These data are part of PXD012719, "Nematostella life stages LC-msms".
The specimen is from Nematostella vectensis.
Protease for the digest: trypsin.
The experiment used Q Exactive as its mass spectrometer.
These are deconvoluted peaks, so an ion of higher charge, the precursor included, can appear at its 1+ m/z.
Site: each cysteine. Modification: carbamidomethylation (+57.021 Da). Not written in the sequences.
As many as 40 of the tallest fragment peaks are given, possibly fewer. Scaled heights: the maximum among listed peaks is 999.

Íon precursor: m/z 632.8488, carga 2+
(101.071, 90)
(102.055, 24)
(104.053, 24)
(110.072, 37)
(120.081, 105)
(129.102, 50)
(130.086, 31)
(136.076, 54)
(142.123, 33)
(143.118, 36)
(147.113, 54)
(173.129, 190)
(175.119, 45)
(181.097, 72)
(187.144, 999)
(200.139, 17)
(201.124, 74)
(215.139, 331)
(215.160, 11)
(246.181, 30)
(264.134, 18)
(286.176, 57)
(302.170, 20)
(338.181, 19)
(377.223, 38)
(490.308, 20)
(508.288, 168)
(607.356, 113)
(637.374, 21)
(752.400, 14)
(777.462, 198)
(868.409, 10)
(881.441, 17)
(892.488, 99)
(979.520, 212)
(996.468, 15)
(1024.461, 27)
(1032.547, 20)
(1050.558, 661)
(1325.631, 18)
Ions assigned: 175.119 = y1, 338.181 = y2, 508.288 = y4, 607.356 = y5, 777.462 = y7, 892.488 = y8, 979.520 = y9, 1050.558 = y10, 215.139 = b2, 286.176 = b3, 1032.547 = y10-H2O, 187.144 = a2, 136.076 = Imm-Y
Proposed peptide: TIASDGLVGLYR (moderate, 65%); else TLASDGIVGLYR (very weak, 30%)
The sequence fits with Ile and with Leu.
Measured neutral mass: 1263.683 Da